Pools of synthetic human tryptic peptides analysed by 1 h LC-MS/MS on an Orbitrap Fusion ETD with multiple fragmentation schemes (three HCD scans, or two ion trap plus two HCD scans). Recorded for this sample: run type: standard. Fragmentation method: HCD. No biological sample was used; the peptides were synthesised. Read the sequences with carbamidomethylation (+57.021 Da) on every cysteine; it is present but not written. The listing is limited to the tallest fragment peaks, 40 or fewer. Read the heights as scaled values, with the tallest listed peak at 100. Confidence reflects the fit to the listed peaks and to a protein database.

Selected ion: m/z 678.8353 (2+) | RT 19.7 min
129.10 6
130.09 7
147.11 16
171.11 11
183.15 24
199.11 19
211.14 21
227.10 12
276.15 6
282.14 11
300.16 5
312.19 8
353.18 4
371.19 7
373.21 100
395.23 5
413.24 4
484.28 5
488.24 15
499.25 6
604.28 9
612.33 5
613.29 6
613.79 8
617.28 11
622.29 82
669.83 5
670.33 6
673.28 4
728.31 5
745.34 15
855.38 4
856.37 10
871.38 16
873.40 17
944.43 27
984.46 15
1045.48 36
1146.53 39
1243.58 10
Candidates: {"LPTTAQQEDPEK": "99%"}
Modifications: none
Molecular formula: C57H93N15O23
Explained intensity: 95%
Cleavages seen: 11 of 11
Stretches of unproven order: none
What each peak is: 129.10: y1-H2O+; 130.09: y1-NH3+; 147.11: y1+; 171.11: int(PT-CO); 183.15: a2+; 199.11: int(PT); 211.14: b2+; 227.10: int(PE); 276.15: y2+; 282.14: int(PTT-H2O); 300.16: int(PTT); 312.19: b3+; 371.19: int(PTTA); 373.21: y3+; 395.23: b4-H2O+; 413.24: b4+; 484.28: b5+; 488.24: y4+; 499.25: int(PTTAQ); 612.33: b6+; 613.29: y11-H2O++; 613.79: y11-NH3++; 617.28: y5+; 622.29: y11++; 669.83: prec-H2O++; 670.33: prec-H2O++ 13C; 728.31: y6-NH3+; 745.34: y6+; 855.38: y7-H2O+; 856.37: y7-NH3+; 873.40: y7+; 944.43: y8+; 984.46: b9+; 1045.48: y9+; 1146.53: y10+; 1243.58: y11+